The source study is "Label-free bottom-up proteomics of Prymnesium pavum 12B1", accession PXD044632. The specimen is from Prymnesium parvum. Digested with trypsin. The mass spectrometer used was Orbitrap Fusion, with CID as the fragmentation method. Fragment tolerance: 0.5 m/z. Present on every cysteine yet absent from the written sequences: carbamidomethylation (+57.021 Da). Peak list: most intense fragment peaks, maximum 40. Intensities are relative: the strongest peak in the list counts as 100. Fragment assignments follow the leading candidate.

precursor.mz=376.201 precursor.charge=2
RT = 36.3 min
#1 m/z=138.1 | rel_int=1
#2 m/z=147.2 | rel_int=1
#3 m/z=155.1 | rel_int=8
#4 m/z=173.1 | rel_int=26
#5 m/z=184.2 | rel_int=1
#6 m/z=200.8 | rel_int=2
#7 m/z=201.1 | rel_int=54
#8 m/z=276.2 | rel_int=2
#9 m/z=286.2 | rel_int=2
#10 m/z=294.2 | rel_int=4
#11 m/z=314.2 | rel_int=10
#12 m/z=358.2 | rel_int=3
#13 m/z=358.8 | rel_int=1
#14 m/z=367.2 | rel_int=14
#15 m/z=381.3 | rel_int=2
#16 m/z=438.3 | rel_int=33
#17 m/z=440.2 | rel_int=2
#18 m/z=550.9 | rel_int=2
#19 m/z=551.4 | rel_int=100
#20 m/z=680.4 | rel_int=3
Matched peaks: 147.2 -> y1 +K; 294.2 -> y2 +F; 381.3 -> y3 +S; 438.3 -> y4 +G; 551.4 -> y5 +I; 680.4 -> y6 +E; 201.1 -> b2 +AE; 314.2 -> b3 +I; 440.2 -> b5-18; 173.1 -> a2; 286.2 -> a3; 367.2 -> precursor-18^2
First choice: AEIGSFK
Match confidence: 99%
Mods: none; Elemental formula: C34H54N8O11; Backbone bonds with an ion: 6 of 6; Protein: Uncharacterized protein (AB1Y20_019981, A0AB34JTT7); Species: Prymnesium parvum; Observed mass: 750.387 Da; Order not shown by the fragments: none